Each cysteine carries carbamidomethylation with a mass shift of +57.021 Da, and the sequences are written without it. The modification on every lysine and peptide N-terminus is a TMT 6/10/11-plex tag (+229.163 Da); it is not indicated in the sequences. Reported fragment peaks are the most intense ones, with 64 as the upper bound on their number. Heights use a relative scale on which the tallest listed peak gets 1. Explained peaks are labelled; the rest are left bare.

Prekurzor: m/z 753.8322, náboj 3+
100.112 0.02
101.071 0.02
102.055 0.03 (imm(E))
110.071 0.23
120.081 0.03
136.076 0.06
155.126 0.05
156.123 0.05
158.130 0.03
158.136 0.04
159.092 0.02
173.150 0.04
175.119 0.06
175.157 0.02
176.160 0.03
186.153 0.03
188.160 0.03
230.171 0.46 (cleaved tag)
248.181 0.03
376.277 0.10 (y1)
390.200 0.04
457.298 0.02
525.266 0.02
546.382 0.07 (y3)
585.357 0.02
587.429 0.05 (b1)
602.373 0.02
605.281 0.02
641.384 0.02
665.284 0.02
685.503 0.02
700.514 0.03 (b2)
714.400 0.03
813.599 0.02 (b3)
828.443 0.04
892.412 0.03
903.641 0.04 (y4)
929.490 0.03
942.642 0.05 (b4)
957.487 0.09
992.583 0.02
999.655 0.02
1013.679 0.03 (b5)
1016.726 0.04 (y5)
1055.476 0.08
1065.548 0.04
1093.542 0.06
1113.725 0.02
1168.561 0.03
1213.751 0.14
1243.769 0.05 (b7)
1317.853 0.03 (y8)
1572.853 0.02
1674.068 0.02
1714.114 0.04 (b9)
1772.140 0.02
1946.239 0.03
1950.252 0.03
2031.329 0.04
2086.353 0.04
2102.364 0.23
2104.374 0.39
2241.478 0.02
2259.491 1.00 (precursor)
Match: KLLEATELKGIK, probability 90%
Modified residues: only the fixed ones
Elemental formula: C93[13C]16H191N19[15N]4O26
Calculated monoisotopic mass: 2258.4749 Da
Precursor mass error: -0.0 ppm
Bonds covered: 9 of 11
Organism: Homo sapiens
Residues the ladder does not order: T6-E7, G10-I11

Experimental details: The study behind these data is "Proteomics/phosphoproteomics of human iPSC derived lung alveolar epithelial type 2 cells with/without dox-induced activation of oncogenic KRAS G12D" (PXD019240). Sample organism: Homo sapiens. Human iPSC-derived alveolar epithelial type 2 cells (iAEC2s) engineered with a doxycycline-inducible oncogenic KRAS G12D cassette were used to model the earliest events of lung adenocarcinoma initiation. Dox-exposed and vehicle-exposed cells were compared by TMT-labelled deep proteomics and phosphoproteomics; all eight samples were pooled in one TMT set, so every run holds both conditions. Conditions of this sample: strain: iPSC line with NKX2-1 GFP and SFTPC tdTomato reporters; material: iPSC-derived alveolar epithelial type 2 cells; genotype: doxycycline-inducible KRAS G12D in AAVS1; extract: whole proteome; tmt mix: doxycycline vs vehicle. Protein cleavage by trypsin. Acquisition was done on Q Exactive HF-X. Fragments with a clear isotope pattern were recalculated as singly charged ions.